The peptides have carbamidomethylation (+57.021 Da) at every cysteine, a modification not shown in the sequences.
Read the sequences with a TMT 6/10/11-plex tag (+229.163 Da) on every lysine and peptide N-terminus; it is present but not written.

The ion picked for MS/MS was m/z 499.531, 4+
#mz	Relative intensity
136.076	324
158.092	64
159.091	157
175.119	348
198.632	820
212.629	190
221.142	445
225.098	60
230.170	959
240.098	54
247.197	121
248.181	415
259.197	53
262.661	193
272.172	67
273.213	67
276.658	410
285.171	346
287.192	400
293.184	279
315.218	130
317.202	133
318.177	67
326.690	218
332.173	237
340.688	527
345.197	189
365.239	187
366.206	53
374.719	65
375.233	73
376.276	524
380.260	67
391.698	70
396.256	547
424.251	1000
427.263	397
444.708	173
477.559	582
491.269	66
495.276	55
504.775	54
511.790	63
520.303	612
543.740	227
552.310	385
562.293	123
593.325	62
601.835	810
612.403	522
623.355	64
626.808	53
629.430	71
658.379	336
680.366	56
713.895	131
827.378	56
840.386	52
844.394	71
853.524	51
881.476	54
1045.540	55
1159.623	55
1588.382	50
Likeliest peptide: GHQQLYWSHPRK - very strong
Modified residues: only the fixed ones | Chemical formula: C86[13C]8H141N25[15N]2O21 | Theoretical neutral mass: 1994.1004 Da | Share of listed intensity explained: 60% | From protein: Small ribosomal subunit protein uS14 (RPS29, P62273)
Labelled peaks: b2 = 424.251; cleaved tag = 230.170; y7^2+ = 601.835; y6^2+ = 520.303; a2 = 396.256; b4^2+ = 340.688; y1 = 376.276; y3-NH3 = 612.403; b3^2+ = 276.658; b1 = 287.192; y5^2+ = 427.263; b3 = 552.310; y8^2+ = 658.379; Y immonium = 136.076; b4-NH3^2+ = 332.173; b2^2+ = 212.629; W immonium = 159.091; y9-NH3^2+ = 713.895; y3^2+ = 315.218; y4-NH3^2+ = 375.233; y3 = 629.430; y6-NH3^2+ = 511.790; y7-NH3^2+ = 593.325; internal SH = 225.098; b4 = 680.366; precursor-NH3^4+ = 495.276; a1 = 259.197; y5 = 853.524

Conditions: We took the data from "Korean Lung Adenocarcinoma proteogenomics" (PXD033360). The sample was obtained from Homo sapiens. Conditions of this sample: material: lung tissue; clinical group: never-smoker lung adenocarcinoma without EGFR or ALK alteration; extract: tryptic peptides, high-pH reversed-phase fraction, global proteome; fraction: 13. The protein sample was treated with trypsin for digestion. Mass spectrometer Q Exactive, fragmentation HCD.